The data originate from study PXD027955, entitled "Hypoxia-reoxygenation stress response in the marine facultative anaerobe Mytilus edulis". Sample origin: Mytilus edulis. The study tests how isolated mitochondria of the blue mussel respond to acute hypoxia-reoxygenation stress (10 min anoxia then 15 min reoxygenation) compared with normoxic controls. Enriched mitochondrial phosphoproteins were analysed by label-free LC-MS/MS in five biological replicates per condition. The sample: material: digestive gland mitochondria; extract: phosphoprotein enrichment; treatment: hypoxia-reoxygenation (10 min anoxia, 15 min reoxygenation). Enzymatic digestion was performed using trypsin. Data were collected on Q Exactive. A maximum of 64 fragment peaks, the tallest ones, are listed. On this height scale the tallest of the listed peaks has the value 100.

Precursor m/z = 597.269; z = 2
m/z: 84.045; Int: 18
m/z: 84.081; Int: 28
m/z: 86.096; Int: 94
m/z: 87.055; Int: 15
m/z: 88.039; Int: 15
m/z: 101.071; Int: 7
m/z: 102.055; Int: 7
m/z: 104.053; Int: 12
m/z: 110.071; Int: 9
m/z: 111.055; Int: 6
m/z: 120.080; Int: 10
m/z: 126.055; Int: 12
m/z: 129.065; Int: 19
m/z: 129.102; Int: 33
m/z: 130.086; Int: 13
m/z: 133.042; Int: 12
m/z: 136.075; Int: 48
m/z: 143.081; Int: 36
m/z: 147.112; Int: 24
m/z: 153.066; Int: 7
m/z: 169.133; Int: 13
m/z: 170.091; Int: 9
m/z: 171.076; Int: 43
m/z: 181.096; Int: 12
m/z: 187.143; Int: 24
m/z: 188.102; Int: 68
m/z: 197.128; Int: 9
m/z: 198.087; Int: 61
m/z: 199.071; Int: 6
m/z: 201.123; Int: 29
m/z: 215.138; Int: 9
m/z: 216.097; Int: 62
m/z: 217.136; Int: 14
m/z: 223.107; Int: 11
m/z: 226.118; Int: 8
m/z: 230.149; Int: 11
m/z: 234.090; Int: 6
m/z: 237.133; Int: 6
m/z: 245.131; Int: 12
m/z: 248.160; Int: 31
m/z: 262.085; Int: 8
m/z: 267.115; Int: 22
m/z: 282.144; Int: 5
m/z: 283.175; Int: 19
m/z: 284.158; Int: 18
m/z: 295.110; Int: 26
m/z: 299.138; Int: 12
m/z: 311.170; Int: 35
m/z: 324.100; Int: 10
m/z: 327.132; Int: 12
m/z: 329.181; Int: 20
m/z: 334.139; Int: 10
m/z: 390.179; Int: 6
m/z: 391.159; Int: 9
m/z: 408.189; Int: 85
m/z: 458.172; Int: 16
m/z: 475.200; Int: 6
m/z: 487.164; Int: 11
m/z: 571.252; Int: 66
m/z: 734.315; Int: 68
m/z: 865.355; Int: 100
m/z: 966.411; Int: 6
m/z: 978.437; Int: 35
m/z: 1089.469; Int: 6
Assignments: 147.112 [y1 +K]; 248.160 [y2 +T]; 408.189 [y3 +C(+57.02)]; 571.252 [y4 +Y]; 734.315 [y5 +Y]; 865.355 [y6 +M]; 978.437 [y7 +I]; 216.097 [b2 +NT]; 329.181 [b3 +I]; 129.102 [y1-H2O]; 130.086 [y1-NH3]; 230.149 [y2-H2O]; 390.179 [y3-H2O]; 391.159 [y3-NH3]; 198.087 [b2-H2O]; 199.071 [b2-NH3]; 311.170 [b3-H2O]; 87.055 [a1]; 188.102 [a2]; 187.143 [int(TI-CO)]; 197.128 [int(TI-H2O)]; 215.138 [int(TI)]; 217.136 [int(IM-CO)]; 234.090 [int(C(+57.02)T-CO)]; 245.131 [int(IM)]; 262.085 [int(C(+57.02)T)]; 267.115 [int(MY-CO)]; 295.110 [int(MY)]; 299.138 [int(YY-CO)]; 324.100 [int(YC(+57.02))]; 327.132 [int(YY)]; 458.172 [int(MYY)]; 487.164 [int(YYC(+57.02))]; 84.081 [imm K-NH3]; 86.096 [imm L/I]; 104.053 [imm M]; 133.042 [imm C(cam)]; 136.075 [imm Y]
Match: NTIMYYC(+57.02)TK
Estimated probability: 99%
Modified residues: carbamidomethylation on C7; Calculated mass: 1192.5257 Da; Explained intensity: 77%; Bond coverage: 7 of 8; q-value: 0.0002; Protein's organism: Mytilus edulis; Stretches of unproven order: N1-T2